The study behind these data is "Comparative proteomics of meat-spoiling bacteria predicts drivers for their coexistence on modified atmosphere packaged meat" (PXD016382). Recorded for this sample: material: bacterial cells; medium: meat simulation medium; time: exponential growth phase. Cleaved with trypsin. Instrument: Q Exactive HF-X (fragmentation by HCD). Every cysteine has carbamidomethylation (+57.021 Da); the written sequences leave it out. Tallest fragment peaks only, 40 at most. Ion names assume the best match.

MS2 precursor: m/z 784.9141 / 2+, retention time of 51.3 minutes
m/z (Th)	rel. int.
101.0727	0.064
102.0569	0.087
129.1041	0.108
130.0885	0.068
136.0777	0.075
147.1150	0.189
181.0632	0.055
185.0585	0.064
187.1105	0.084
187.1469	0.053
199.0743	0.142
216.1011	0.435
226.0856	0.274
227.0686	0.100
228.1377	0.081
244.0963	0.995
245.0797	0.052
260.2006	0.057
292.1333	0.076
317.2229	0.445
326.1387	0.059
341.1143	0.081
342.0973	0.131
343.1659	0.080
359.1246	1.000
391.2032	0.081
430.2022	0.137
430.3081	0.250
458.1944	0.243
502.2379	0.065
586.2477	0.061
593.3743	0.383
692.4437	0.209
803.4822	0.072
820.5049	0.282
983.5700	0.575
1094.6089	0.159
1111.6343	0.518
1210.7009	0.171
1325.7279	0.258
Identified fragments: 147.1150 -> y1 +K, 260.2006 -> y2 +L, 317.2229 -> y3 +G, 430.3081 -> y4 +I, 593.3743 -> y5 +Y, 692.4437 -> y6 +V, 820.5049 -> y7 +Q, 983.5700 -> y8 +Y, 1111.6343 -> y9 +Q, 1210.7009 -> y10 +V, 1325.7279 -> y11 +D, 244.0963 -> b2 +NE, 359.1246 -> b3 +D, 458.1944 -> b4 +V, 129.1041 -> y1-18, 130.0885 -> y1-17, 803.4822 -> y7-17, 1094.6089 -> y9-17, 226.0856 -> b2-18, 227.0686 -> b2-17, 341.1143 -> b3-18, 342.0973 -> b3-17, 216.1011 -> a2, 430.2022 -> a4, 228.1377 -> int VQ, 245.0797 -> int ED, 292.1333 -> int QY, 343.1659 -> int DVQ, 391.2032 -> int VQY, 101.0727 -> imm Q, 102.0569 -> imm E, 136.0777 -> imm Y
Sequences that fit:
1. NEDVQYQVYIGLK (prob. 99%)
PTMs: none | Elemental formula: C71H109N17O23 | Calculated monoisotopic mass: 1567.7882 Da | Precursor error: +16.2 ppm | Backbone bonds with an ion: 11 of 12 | Protein: Coproporphyrin III ferrochelatase (hemH, A0A2X0R689) | Residues: 73-85 | Species: Brochothrix thermosphacta | Order not shown by the fragments: N1-E2